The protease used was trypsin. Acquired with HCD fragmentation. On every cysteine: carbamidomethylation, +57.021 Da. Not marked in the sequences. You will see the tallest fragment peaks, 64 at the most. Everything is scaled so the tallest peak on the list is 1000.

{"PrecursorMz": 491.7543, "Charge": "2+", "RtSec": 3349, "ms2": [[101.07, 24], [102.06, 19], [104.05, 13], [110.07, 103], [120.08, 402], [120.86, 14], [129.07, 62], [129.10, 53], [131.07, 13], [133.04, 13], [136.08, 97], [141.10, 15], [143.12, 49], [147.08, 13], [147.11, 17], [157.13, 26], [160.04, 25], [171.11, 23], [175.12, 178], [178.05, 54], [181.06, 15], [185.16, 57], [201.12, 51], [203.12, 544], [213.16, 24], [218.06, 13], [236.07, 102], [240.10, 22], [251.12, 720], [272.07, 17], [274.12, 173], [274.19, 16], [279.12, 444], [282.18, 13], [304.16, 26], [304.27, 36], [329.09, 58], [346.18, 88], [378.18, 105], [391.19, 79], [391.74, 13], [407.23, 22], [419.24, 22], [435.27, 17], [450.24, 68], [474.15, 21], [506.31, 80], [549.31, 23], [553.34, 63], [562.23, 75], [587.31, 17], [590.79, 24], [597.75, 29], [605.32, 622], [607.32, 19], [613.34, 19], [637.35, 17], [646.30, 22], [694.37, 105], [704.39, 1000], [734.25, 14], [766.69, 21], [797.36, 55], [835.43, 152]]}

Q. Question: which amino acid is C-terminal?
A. R, that is, arginine.

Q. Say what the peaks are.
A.
y1 175.12
y2 304.16
y3 391.19
y5 605.32
y6 704.39
y7 835.43
b2 279.12
b3 378.18
y5-H2O 587.31
a2 251.12
VL-CO internal 185.16
VL internal 213.16
Imm-E 102.06
Imm-M 104.05
Imm-F 120.08

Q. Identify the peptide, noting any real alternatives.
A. FMVLTSER (prob. 99%)